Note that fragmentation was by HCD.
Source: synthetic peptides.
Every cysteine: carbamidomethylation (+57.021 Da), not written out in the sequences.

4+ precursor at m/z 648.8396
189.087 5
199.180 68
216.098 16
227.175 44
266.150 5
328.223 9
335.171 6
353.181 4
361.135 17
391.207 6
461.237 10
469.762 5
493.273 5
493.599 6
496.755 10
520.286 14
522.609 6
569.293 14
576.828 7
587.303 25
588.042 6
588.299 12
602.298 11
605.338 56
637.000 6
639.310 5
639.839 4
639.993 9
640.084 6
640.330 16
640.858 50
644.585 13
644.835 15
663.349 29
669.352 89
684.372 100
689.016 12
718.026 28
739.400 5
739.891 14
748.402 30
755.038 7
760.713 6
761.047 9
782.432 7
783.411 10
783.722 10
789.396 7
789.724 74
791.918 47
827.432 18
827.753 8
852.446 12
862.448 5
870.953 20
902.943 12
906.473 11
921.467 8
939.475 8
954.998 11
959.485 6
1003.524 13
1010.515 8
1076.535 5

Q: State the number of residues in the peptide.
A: 27 residues in total.

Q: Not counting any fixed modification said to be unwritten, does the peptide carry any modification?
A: No reportable modification.

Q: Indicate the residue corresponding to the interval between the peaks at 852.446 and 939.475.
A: gap=87.029; residue=serine (S); residue mass=87.032

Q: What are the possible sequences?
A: {"LLTSGDPPASASQSAGITGVSHSARPK": 0.99}

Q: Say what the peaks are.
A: 684.37 -> y14++ | 669.35 -> y21+++ | 199.18 -> a2 | 605.34 -> y12++ | 640.86 -> y13++ | 791.92 -> y16++ | 227.18 -> b2 | 748.40 -> y15++ | 587.30 -> b6 | 870.95 -> y18++ | 827.43 -> y17++ | 361.14 -> int. TSGD | 216.10 -> int. SQ | 644.84 -> precursor-NH3++++ isotope | 739.89 -> y15-NH3++ | 520.29 -> y10++ | 569.29 -> b6-H2O | 1003.52 -> y21++ | 644.59 -> precursor-NH3++++ | 852.45 -> b9 | 955.00 -> y20++ | 906.47 -> y19++ | 783.41 -> y16-NH3++ | 328.22 -> b3 | 921.47 -> b10-H2O | 939.48 -> b10 | 1010.52 -> b11 | 789.40 -> y25+++ | 782.43 -> y7 | 576.83 -> y11++ | 637.00 -> y20+++ | 739.40 -> y15-H2O++ | 469.76 -> y9++ | 266.15 -> int. PPA | 189.09 -> int. TS | 353.18 -> int. PPAS

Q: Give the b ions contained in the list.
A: b2, b3, b6, b9, b10 and b11.

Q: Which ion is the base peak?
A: m/z 684.372 is y14++: the last 14 residues (SAGITGVSHSARPK), charge 2+.